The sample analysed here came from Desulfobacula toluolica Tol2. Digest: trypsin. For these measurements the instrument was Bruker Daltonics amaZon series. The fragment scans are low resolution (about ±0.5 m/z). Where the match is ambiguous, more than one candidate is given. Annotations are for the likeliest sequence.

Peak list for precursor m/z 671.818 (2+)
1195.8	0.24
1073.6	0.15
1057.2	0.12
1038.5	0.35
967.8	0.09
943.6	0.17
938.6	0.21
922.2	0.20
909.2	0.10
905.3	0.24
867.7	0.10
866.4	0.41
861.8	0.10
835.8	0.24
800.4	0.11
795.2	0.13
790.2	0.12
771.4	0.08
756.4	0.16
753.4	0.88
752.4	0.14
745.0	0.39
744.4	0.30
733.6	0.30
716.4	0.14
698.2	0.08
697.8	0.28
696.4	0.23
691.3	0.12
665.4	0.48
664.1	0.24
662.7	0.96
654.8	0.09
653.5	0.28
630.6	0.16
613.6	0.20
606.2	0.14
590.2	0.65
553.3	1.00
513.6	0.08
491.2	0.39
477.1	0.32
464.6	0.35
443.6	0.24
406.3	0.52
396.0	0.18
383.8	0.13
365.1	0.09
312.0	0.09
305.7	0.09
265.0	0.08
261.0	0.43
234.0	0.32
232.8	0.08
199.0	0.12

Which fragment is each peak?
234.0: y2
261.0: b2
406.3: y4
477.1: b4
553.3: y5
590.2: b5
606.2: y11^2
662.7: prec-18^2
691.3: b6
753.4: y7
790.2: b7
866.4: y8
1038.5: b9

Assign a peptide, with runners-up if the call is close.
MEDTLTVFTASK
P(correct): 0.99

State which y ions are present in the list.
y2, y4, y5, y7, y8 and y11.